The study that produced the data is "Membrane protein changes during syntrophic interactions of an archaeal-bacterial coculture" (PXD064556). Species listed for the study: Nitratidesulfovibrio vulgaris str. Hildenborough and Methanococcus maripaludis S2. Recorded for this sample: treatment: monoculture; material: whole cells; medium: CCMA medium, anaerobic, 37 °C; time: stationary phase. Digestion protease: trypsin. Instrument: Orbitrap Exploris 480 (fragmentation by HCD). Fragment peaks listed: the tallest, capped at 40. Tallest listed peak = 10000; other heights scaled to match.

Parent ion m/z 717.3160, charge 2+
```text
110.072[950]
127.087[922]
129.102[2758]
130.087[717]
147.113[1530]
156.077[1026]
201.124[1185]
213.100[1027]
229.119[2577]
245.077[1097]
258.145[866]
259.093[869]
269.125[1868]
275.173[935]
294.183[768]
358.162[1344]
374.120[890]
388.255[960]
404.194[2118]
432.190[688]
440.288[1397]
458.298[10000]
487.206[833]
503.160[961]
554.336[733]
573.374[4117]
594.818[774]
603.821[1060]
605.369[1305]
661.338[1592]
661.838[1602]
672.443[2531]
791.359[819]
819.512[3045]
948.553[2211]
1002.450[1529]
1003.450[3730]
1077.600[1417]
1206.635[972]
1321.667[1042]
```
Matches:
1) GPNYPNYAMNVGH 0.80
2) none of these 0.20
Neutral mass: 1432.617 Da
Matched peaks:
404.194 a4
269.125 b3
1002.450 y9
213.100 y2
156.077 y1
110.072 immonium H
127.087 a2
791.359 y7
432.190 b4